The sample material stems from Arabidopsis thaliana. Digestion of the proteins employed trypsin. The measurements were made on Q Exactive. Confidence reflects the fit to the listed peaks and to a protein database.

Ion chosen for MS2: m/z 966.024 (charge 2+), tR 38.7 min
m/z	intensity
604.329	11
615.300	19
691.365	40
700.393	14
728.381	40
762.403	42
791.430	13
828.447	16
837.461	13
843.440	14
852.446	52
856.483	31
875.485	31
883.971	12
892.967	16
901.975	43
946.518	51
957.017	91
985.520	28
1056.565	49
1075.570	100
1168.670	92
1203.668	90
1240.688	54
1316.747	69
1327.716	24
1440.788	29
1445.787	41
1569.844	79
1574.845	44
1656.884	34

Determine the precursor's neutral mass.
Taking the proton mass 1.00728 off the m/z and then multiplying by 2 gives 1930.033 Da.

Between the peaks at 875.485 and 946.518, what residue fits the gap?
Delta = 71.033; match: alanine (A) (residue mass 71.037).

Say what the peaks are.
ion	m/z
y5	604.329
y6 +S	691.365
y7 +A	762.403
y8 +L	875.485
y9 +A	946.518
y10 +E	1075.570
y11 +K	1203.668
y12 +L	1316.747
y13 +E	1445.787
y14 +E	1574.845
y15++ +E	852.446
y16++ +V	901.975
b5	615.300
b6 +L	728.381
b7 +K	856.483
b8 +E	985.520
b9 +A	1056.565
b11 +LA	1240.688
b12 +S	1327.716
b13 +L	1440.788
b14 +E	1569.844
b15 +S	1656.884
b16++ +Q	892.967
y15-H2O++	843.440
b16-H2O++	883.971
a6	700.393
p-H2O++	957.017

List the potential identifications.
KVEEELKEALASLESQK
Probability: 99%

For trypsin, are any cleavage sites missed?
Missed sites: 2, after K1 and K7.

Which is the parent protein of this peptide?
AT4g32260/F10M6_100 (PDE334, Q42139), residues 178 to 194 (not unique: other genes encoding it, 1).

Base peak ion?
m/z 1075.570 is identified as y10, representing the last 10 residues (EALASLESQK), charge 1+.